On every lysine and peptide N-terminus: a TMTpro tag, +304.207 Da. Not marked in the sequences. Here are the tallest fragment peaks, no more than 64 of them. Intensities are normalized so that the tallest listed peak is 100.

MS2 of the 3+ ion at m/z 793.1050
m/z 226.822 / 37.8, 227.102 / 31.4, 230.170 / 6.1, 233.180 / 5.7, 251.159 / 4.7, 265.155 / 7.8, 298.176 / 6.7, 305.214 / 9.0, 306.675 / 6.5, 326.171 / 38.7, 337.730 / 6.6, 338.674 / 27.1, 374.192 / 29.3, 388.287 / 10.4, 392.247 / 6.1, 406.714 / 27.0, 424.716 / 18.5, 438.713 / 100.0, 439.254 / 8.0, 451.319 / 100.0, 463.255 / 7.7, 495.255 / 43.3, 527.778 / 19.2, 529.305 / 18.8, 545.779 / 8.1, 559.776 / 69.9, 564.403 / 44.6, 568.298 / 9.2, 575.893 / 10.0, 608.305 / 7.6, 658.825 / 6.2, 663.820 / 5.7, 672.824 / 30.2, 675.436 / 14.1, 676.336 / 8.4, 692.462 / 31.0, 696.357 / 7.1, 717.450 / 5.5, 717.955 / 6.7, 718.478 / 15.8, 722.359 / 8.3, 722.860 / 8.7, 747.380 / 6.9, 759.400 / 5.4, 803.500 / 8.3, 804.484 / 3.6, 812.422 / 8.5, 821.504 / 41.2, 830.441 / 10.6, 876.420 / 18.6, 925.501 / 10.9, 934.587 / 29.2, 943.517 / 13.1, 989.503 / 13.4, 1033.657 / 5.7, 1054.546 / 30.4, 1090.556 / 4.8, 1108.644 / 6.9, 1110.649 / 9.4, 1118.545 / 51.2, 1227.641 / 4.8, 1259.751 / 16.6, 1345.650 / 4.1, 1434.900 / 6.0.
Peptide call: SHM[Oxidation]AELEPEVLEQIK [99%]
Mods: oxidation on M3
Molecular formula: C92[13C]14H175N21[15N]4O33S
Theoretical neutral mass: 2376.2856 Da
Precursor mass error: +3.2 ppm
Cleavages seen: 14 of 14
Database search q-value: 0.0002
Protein match: Translation initiation factor IF-2 (infB, Q6MMS6)
Position in protein: 33-47
Taxon: Bdellovibrio bacteriovorus
Residues whose order the peaks leave open: none
Annotation: [(227.102, "internal EP"), (265.155, "b2^2+"), (305.214, "intact tag"), (326.171, "internal PEV"), (338.674, "b3^2+"), (374.192, "b4^2+"), (392.247, "b1"), (438.713, "b5^2+"), (439.254, "internal PEVL"), (451.319, "y1"), (495.255, "b6^2+"), (529.305, "b2"), (559.776, "b7^2+"), (564.403, "y2"), (568.298, "internal PEVLE"), (608.305, "b8^2+"), (663.820, "b9-18^2+"), (672.824, "b9^2+"), (675.436, "y3-17"), (676.336, "b3"), (692.462, "y3"), (696.357, "internal PEVLEQ"), (722.359, "b10^2+"), (722.860, "b10^2+ M+1"), (747.380, "b4"), (803.500, "y4-18"), (804.484, "y4-17"), (812.422, "b5-64"), (821.504, "y4"), (876.420, "b5"), (925.501, "b6-64"), (934.587, "y5"), (989.503, "b6"), (1033.657, "y6"), (1054.546, "b7-64"), (1090.556, "a7"), (1118.545, "b7"), (1259.751, "y8")]
Looks chimeric with: YSGFALPADKPAVK, charge 3, m/z 792.81; its peaks: y4 718.478, b4 759.400, b5 830.441, b6 943.517

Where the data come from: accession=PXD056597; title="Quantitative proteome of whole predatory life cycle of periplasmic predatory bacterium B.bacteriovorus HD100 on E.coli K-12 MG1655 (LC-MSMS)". Taxon: Bdellovibrio bacteriovorus HD100. Sample details: strain: HD100 and K-12 MG1655; material: cell pellet; genotype: wild type; medium: Ca/HEPES buffer. Proteins were proteolysed with trypsin. Instrument: Orbitrap Fusion Lumos.